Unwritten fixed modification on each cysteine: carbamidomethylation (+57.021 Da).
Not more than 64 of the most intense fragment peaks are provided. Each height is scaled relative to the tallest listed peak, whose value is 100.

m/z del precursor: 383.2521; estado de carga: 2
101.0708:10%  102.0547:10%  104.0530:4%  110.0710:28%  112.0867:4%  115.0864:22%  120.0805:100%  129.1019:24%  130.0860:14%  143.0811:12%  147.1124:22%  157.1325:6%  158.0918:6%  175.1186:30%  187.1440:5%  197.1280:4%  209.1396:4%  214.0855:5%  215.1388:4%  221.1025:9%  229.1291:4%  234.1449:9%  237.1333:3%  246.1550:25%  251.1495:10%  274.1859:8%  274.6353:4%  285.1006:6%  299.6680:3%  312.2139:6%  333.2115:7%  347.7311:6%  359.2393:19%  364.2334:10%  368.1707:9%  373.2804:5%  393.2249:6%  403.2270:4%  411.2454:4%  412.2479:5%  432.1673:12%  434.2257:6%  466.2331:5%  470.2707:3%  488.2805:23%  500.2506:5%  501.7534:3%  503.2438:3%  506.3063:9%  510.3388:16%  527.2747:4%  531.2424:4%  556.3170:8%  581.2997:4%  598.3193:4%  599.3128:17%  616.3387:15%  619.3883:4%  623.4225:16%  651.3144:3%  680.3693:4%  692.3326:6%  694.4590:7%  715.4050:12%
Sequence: AALHLIK
Confidence: 0.98
Mods: none
Chemical formula: C36H64N10O8
Calculated mass: 764.4909 Da
Intensity explained: 31%
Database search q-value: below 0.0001
Fragment assignments:
101.0708:10%[?]  102.0547:10%[?]  104.0530:4%[?]  110.0710:28%[imm. H]  112.0867:4%[?]  115.0864:22%[a(2)]  120.0805:100%[?]  129.1019:24%[y(1)-H2O]  130.0860:14%[y(1)-NH3]  143.0811:12%[b(2)]  147.1124:22%[y(1)]  157.1325:6%[?]  158.0918:6%[?]  175.1186:30%[?]  187.1440:5%[?]  197.1280:4%[?]  209.1396:4%[?]  214.0855:5%[?]  215.1388:4%[?]  221.1025:9%[?]  229.1291:4%[?]  234.1449:9%[?]  237.1333:3%[?]  246.1550:25%[?]  251.1495:10%[?]  274.1859:8%[?]  274.6353:4%[?]  285.1006:6%[?]  299.6680:3%[?]  312.2139:6%[y(5)++]  333.2115:7%[?]  347.7311:6%[y(6)++]  359.2393:19%[?]  364.2334:10%[internal-LHL]  368.1707:9%[?]  373.2804:5%[y(3)]  393.2249:6%[b(4)]  403.2270:4%[?]  411.2454:4%[?]  412.2479:5%[?]  432.1673:12%[?]  434.2257:6%[?]  466.2331:5%[?]  470.2707:3%[?]  488.2805:23%[?]  500.2506:5%[?]  501.7534:3%[?]  503.2438:3%[?]  506.3063:9%[b(5)]  510.3388:16%[y(4)]  527.2747:4%[?]  531.2424:4%[?]  556.3170:8%[?]  581.2997:4%[?]  598.3193:4%[?]  599.3128:17%[?]  616.3387:15%[?]  619.3883:4%[b(6)]  623.4225:16%[y(5)]  651.3144:3%[?]  680.3693:4%[?]  692.3326:6%[?]  694.4590:7%[y(6)]  715.4050:12%[?]
Looks chimeric with: FM[Oxidation]HVQELAR (3+, m/z 382.86): 175.1186 y(1) | 246.1550 y(2) | 359.2393 y(3) | 432.1673 b(3) | 488.2805 y(4) | 616.3387 y(5) | 715.4050 y(6)

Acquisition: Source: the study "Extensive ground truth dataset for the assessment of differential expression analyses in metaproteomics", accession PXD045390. The proteins underwent trypsin digestion. Fragmentation: HCD; instrument: Orbitrap Exploris 480.